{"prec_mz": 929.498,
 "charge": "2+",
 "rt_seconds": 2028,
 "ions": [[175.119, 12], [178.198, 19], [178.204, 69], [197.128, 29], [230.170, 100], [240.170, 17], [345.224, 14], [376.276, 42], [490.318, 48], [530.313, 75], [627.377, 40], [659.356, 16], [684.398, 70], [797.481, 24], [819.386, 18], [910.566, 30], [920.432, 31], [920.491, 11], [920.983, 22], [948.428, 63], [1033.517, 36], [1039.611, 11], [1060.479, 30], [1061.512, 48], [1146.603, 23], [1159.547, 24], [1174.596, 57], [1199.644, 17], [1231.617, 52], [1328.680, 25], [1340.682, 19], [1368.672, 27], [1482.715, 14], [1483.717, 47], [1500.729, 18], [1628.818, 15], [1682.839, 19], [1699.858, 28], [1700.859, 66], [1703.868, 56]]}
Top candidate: (tmt)-KGDEC(cam)ELLGHNK(tmt) [moderate]; K(tmt)GDEC(cam)ELLGHNK(tmt) [very weak]
These differ only in where the modification sits.
Organism: Mus musculus
Fragment assignments (first sequence): 230.170 is whole tag, 376.276 is y1, 490.318 is y2, 530.313 is b3, 627.377 is y3, 659.356 is b4, 684.398 is y4, 797.481 is y5, 819.386 is b5, 910.566 is y6, 920.432 is a6, 920.491 is parent-H2O++, 920.983 is parent-NH3++, 948.428 is b6, 1033.517 is a7, 1039.611 is y7, 1061.512 is b7, 1146.603 is a8, 1174.596 is b8, 1199.644 is y8, 1231.617 is b9, 1328.680 is y9, 1340.682 is a10, 1368.672 is b10, 1482.715 is b11, 1500.729 is y11

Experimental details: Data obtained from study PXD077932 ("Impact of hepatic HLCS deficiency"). The sample was taken from Mus musculus. Conditions of this sample: run type: fraction series; material: liver; genotype: Hlcs floxed; time: 24 h fasted; tmt mix: eGFP-injected control and iCre-injected Hlcs liver knockout; fraction: 17. The proteins underwent trypsin digestion. Which instrument and fragmentation? Orbitrap Fusion Lumos and HCD.